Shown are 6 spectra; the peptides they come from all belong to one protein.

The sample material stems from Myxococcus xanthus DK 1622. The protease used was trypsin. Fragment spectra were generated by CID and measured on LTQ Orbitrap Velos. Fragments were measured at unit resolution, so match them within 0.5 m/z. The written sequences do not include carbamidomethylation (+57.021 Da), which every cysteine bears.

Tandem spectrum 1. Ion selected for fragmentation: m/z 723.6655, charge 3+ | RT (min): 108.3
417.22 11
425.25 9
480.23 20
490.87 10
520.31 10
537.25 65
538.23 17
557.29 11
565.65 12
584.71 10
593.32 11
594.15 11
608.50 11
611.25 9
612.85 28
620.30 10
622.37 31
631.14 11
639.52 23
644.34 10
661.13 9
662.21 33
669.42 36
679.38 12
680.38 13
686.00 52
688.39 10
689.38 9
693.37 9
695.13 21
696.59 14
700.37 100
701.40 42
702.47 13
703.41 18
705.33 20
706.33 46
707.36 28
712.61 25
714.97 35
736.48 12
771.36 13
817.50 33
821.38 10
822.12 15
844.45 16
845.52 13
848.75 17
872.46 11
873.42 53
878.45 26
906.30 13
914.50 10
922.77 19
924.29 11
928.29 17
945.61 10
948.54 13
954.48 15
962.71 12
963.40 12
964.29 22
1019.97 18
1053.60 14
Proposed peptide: MLDSGDHVVVSDDVYGGTFR (prob. 99%)
Marked peaks: 480.23 (y4), 537.25 (y5), 538.23 (y5 M+1), 608.50 (y11(2+)), 686.00 (b13(2+)), 700.37 (y6), 701.40 (y6 M+1), 914.50 (y8), 954.48 (b9), 1053.60 (b10)

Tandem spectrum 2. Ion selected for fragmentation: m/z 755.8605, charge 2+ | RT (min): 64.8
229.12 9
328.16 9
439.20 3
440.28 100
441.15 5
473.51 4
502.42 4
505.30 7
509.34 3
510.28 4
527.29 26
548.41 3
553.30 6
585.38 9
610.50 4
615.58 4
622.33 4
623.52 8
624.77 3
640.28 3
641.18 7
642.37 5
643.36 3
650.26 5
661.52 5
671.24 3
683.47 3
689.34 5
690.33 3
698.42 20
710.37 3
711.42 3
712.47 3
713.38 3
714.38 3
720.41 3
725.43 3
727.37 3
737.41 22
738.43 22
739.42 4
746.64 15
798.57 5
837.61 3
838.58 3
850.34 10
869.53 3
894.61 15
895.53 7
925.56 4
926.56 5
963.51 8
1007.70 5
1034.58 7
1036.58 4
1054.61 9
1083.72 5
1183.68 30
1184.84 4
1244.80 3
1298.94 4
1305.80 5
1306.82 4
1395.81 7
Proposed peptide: FDTLAIHAGQEPDP (prob. 99%)
Marked peaks: 328.16 (y3), 439.20 (y4-H2O), 440.28 (y4-NH3), 441.15 (y4-NH3 M+1), 548.41 (b5), 585.38 (y5), 642.37 (y6), 661.52 (b6), 698.42 (b13(2+)), 713.38 (y7), 746.64 (p-H2O(2+)), 798.57 (b7), 850.34 (y8), 869.53 (b8), 926.56 (b9), 963.51 (y9), 1034.58 (y10), 1036.58 (b10-H2O), 1054.61 (b10), 1183.68 (b11), 1184.84 (b11 M+1), 1395.81 (b13)

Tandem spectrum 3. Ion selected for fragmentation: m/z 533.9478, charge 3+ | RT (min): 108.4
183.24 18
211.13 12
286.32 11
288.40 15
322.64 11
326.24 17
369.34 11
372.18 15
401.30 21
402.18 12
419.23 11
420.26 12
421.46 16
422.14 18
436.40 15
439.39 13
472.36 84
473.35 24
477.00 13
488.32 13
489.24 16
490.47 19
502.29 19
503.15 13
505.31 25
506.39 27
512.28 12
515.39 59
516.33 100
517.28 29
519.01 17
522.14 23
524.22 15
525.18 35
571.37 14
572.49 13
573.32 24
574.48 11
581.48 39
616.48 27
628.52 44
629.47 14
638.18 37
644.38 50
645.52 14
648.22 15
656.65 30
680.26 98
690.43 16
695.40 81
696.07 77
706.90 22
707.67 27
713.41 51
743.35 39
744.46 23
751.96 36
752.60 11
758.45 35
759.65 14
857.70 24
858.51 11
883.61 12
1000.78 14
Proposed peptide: PLDLGFDVVAHSTTK (prob. 99%)
Marked peaks: 183.24 (a2), 211.13 (b2), 326.24 (b3), 372.18 (y7(2+)), 419.23 (y4-NH3), 436.40 (y4), 439.39 (b4), 505.31 (b10-H2O(2+)), 573.32 (y5), 574.48 (y5 M+1), 581.48 (y11(2+)), 638.18 (y12(2+)), 644.38 (y6), 645.52 (y6 M+1), 695.40 (y13(2+)), 743.35 (y7), 744.46 (y7 M+1), 751.96 (y14(2+)), 758.45 (b7), 759.65 (b7 M+1)

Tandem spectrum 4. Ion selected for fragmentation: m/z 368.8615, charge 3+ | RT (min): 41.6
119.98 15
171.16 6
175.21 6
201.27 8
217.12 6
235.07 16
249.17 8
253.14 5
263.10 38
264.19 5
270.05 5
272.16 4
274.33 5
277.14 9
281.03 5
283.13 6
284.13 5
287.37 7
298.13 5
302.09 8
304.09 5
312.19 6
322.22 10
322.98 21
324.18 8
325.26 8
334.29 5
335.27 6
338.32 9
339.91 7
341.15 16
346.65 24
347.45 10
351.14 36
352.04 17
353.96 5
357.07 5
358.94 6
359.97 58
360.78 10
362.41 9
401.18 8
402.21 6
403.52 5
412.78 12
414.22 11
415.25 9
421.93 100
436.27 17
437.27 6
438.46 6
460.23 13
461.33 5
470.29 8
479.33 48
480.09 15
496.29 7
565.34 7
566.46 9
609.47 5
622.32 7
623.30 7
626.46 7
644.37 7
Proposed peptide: FDVVAHSTTK (prob. 99%)
Marked peaks: 235.07 (a2), 263.10 (b2), 287.37 (y5(2+)), 322.98 (y6(2+)), 334.29 (a3), 421.93 (y8(2+)), 436.27 (y4), 437.27 (y4 M+1), 479.33 (y9(2+)), 644.37 (y6)

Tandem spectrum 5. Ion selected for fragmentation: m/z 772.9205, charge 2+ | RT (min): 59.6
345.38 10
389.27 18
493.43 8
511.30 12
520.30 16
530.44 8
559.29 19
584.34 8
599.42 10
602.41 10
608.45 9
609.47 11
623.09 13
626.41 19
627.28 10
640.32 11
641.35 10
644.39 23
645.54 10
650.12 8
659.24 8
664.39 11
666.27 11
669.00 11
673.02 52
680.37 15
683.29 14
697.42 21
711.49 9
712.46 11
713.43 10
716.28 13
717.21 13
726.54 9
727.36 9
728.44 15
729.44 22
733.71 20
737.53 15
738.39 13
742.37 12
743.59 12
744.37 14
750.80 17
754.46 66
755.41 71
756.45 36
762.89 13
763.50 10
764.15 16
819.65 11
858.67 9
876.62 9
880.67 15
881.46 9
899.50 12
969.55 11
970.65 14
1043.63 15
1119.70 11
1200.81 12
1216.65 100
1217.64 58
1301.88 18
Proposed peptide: LSKPENFEAAITPK (prob. 99%)
Marked peaks: 345.38 (y3), 511.30 (y5-H2O), 673.02 (y12(2+)), 729.44 (y7), 764.15 (p-H2O(2+)), 876.62 (y8), 1119.70 (y10), 1200.81 (b11), 1216.65 (y11), 1217.64 (y11 M+1), 1301.88 (b12)

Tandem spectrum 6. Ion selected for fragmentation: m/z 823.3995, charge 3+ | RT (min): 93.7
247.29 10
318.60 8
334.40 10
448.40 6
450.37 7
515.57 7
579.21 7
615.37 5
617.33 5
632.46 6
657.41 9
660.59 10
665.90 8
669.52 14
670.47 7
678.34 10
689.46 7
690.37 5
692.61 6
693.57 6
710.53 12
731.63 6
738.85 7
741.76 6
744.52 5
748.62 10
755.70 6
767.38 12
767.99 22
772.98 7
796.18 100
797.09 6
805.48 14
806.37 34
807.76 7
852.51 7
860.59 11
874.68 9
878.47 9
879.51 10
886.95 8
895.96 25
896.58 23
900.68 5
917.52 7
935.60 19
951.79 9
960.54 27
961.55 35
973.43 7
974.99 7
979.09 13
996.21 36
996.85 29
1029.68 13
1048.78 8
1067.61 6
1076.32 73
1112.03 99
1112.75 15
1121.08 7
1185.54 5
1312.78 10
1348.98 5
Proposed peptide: VFACAESLGGVESLIEHPAIMTH (prob. 99%)
Marked peaks: 247.29 (b2), 450.37 (a4), 669.52 (y6), 670.47 (y6 M+1), 678.34 (b6), 689.46 (y12(2+)), 767.38 (y14(2+) or b15(2+)), 796.18 (y15(2+)), 806.37 (y7), 852.51 (y16(2+)), 860.59 (b8-H2O), 878.47 (b8), 895.96 (y17(2+)), 900.68 (b17(2+)), 935.60 (y8 or b9), 951.79 (y18-H2O(2+)), 960.54 (y18(2+)), 996.21 (y19(2+)), 1048.78 (y9), 1076.32 (y20(2+)), 1112.03 (y21(2+)), 1185.54 (y22(2+))

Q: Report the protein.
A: Cys/Met metabolism PLP-dependent enzyme (MXAN_2035, Q1DAQ9).

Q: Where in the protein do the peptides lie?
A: FDTLAIHAGQEPDP (3-16), MLDSGDHVVVSDDVYGGTFR (84-103), LSKPENFEAAITPK (121-134), PLDLGFDVVAHSTTK (181-195), FDVVAHSTTK (186-195), VFACAESLGGVESLIEHPAIMTH (317-339).

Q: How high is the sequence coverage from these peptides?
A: Coverage = 86/381 residues = 23%.